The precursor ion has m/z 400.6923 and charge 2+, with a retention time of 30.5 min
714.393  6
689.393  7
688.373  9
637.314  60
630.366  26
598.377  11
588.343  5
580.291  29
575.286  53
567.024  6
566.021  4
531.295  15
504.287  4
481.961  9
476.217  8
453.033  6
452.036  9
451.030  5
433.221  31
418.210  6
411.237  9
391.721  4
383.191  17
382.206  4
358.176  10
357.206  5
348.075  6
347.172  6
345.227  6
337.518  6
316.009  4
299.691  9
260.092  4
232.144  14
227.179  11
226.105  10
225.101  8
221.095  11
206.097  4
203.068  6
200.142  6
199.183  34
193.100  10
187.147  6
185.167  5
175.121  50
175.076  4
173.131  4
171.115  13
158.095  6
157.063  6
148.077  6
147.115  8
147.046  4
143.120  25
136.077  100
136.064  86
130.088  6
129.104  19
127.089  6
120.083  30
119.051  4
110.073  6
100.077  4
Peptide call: YGFGNSR [95%]
Calculated monoisotopic mass: 799.3613 Da
Error: +10.9 ppm
Backbone bonds with an ion: 4 of 6
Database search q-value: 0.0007
Precursor neutral mass: 799.370 Da
Stretches of unproven order: G4-S6
Fragment ions: immonium Y at 136.077, y(6) at 637.314, y(1) at 175.121, y(4) at 433.221, immonium F at 120.083, y(5) at 580.291, b(2) at 221.095, a(2) at 193.100, y(1)-NH3 at 158.095

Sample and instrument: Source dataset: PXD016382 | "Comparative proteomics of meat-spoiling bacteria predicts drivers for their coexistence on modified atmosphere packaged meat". Experimental condition: material: bacterial cells; medium: meat simulation medium; time: exponential growth phase. Cleavage enzyme: trypsin. These are HCD spectra acquired on Q Exactive HF-X.